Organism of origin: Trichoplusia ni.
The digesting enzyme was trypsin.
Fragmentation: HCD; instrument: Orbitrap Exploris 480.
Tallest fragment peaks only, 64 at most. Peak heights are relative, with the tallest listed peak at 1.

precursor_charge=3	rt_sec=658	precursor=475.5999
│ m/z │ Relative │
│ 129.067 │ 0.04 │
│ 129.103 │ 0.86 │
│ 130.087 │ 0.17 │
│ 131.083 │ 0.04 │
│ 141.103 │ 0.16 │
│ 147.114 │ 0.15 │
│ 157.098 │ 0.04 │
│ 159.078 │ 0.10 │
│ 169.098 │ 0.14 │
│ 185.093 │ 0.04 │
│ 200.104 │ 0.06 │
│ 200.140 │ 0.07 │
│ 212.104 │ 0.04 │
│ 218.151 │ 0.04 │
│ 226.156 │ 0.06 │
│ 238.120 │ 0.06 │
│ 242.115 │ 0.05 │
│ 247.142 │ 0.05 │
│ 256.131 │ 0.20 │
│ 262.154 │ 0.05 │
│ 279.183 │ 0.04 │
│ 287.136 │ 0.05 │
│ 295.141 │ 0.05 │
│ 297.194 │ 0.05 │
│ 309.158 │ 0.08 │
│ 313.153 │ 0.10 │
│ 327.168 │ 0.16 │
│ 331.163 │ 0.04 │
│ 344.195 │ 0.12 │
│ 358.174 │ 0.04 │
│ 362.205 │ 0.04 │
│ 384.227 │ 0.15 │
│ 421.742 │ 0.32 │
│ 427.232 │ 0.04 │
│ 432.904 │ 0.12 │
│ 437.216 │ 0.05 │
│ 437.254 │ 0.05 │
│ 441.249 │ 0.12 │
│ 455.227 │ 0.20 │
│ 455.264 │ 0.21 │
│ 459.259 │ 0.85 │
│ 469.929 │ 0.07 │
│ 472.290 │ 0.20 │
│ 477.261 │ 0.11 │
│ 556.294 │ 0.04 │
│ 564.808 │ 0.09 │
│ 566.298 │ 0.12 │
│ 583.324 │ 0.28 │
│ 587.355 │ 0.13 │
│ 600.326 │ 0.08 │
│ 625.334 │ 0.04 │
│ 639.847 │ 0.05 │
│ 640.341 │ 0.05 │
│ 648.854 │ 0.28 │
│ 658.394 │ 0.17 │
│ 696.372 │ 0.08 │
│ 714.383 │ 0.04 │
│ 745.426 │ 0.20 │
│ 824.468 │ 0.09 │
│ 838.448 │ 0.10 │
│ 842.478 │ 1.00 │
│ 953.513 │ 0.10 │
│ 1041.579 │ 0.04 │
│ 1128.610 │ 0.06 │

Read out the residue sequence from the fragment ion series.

Precursor: m/z 475.5999; charge: 3+; neutral mass: 1423.778 Da.

y ions: C-terminus first, starting mass water plus a proton (19.018):
y1 147.114: +128.096 = K
y2 218.151: +71.037 = A
y4 362.205: +144.054 = perhaps G + S (order unknown)
y5 459.259: +97.054 = P
y6 587.355: +128.096 = K
y7 658.394: +71.039 = A
y8 745.426: +87.032 = S
y9 842.478: +97.052 = P
y11 1041.579: +199.101 = perhaps A + Q (order unknown)
y12 1128.610: +87.031 = S
Final y -> MH+: 296.18 = residues left unassigned

From the N-terminus, the b series, with one proton (1.007) as its origin:
b2 226.156: +225.149 = perhaps K + P (order unknown)
b3 297.194: +71.038 = A
b4 384.227: +87.033 = S
b5 455.264: +71.037 = A
b6 583.324: +128.060 = Q
b? 838.448: +255.124 = residues left unassigned

Reading, N- to C-terminus: <gap 225.149>ASAQPSAKP<gap 144.054>AK (unresolved stretches are given as masses).

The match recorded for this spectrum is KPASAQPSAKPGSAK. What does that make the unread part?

225.149 Da is KP, whose residues add up to 225.148.
144.054 Da is GS, whose residues add up to 144.053.
Its calculated mass is 1423.778 Da, and the precursor gives 1423.778.

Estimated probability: 99%
Peaks accounted for: 129.103 -> y1-H2O, 130.087 -> y1-NH3, 131.083 -> internal AS-CO, 141.103 -> internal PA-CO, 147.114 -> y1, 157.098 -> internal PS-CO, 159.078 -> internal AS, 169.098 -> internal PA, 185.093 -> internal PS, 200.104 -> internal AQ, 200.140 -> y2-H2O, 218.151 -> y2, 226.156 -> b2, 238.120 -> internal PAS-H2O, 242.115 -> internal PGS, 256.131 -> internal PAS, 279.183 -> b3-H2O, 287.136 -> internal SAQ, 295.141 -> internal QPS-H2O, 297.194 -> b3, 313.153 -> internal QPS, 327.168 -> internal PASA, 344.195 -> y4-H2O, 358.174 -> internal ASAQ, 362.205 -> y4, 384.227 -> b4, 421.742 -> y9^2, 432.904 -> y14^3, 437.254 -> b5-H2O, 441.249 -> y5-H2O, 455.227 -> internal PASAQ, 455.264 -> b5, 459.259 -> y5, 469.929 -> precursor-NH3^3, 477.261 -> y10-NH3^2, 556.294 -> y12-NH3^2, 564.808 -> y12^2, 566.298 -> b6-NH3, 583.324 -> b6, 587.355 -> y6, 600.326 -> y13^2, 639.847 -> b14^2, 640.341 -> y14-NH3^2, 648.854 -> y14^2, 658.394 -> y7, 745.426 -> y8, 824.468 -> y9-H2O, 838.448 -> b9, 842.478 -> y9, 953.513 -> y10-NH3, 1041.579 -> y11, 1128.610 -> y12